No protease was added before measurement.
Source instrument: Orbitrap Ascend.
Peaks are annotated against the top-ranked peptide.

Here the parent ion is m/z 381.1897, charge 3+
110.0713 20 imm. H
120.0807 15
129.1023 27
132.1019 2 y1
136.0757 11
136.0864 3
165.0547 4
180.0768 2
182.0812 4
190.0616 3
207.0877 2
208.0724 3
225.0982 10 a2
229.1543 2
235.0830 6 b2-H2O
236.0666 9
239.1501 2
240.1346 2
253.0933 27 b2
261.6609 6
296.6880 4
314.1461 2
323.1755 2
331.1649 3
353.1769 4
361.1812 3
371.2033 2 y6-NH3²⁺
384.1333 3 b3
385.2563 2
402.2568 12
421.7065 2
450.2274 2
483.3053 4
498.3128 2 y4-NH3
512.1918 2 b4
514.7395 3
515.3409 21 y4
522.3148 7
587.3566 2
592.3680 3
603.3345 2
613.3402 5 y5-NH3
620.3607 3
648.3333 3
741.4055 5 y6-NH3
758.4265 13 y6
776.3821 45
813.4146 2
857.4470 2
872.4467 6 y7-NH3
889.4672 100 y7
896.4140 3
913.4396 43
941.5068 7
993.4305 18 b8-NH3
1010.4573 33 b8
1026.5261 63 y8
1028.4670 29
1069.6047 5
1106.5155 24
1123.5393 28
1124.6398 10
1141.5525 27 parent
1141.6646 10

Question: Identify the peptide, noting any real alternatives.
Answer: DHMQDRRAL - 99%